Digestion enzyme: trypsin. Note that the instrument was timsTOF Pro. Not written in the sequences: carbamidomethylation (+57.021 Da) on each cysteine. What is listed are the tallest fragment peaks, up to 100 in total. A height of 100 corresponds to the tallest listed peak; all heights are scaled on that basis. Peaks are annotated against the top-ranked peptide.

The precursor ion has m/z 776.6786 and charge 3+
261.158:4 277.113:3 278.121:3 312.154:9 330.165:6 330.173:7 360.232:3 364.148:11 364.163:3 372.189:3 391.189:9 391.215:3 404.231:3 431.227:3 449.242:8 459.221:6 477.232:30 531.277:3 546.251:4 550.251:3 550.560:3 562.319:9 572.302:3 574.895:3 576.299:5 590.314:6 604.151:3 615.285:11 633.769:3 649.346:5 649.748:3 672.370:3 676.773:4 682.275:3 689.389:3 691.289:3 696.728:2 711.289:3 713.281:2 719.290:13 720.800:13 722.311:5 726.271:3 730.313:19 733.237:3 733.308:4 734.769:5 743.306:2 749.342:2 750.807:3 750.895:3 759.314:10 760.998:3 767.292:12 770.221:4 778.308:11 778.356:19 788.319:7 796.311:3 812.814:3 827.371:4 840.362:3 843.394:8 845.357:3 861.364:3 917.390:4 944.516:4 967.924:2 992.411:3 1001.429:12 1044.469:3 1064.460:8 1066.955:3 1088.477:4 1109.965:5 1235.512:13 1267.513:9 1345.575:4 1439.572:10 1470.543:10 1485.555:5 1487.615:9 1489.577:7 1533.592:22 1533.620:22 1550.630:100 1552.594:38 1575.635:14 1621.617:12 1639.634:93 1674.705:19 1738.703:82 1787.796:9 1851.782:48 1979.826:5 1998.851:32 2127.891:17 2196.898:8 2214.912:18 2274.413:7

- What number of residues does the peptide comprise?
  Its length is 20 residues.

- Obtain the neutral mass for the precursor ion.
  That works out to 2327.014 Da: (m/z − 1.00728) × 3.

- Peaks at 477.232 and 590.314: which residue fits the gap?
  The spacing comes out at 113.082. That corresponds to leucine or isoleucine (L/I), residue mass 113.084.

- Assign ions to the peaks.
  261.16,internal FL
312.15,b3-H2O
330.17,b3
364.15,internal SEF
391.19,y3
449.24,a4
459.22,b4-H2O
477.23,b4
562.32,a5
572.30,b5-H2O
590.31,b5
615.29,y5
689.39,b6
713.28,y6-NH3
719.29,y12^2
730.31,y6
843.39,y7
917.39,b16-NH3^2
1064.46,y18^2
1088.48,y9
1235.51,y10
1552.59,y13
1575.64,y14-CH4SO
1621.62,y14-H2O
1639.63,y14
1674.71,y15-CH4SO
1738.70,y15
1851.78,y16
1998.85,y17
2127.89,y18
2196.90,y19-H2O
2214.91,y19

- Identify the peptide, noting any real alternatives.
  ISEFLVSDSDM[Oxidation]NMLDHSSER - 0.90; else ISEFLVSDSDMNM[Oxidation]LDHSSER - 0.05
These differ only in where the modification sits.

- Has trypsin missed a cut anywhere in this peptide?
  None.

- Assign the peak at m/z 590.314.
  The peak at m/z 590.314 belongs to b5, i.e. the first 5 residues (ISEFL), charge 1+.

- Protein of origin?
  HHIP-like protein 1 (LOC113118711, A0A6P6RF95, Carassius auratus), residues 317 to 336 (not unique: other genes encoding it, 9).

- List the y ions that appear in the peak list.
  y3, y5, y6, y7, y9, y10, y12, y13, y14, y15, y16, y17, y18 and y19.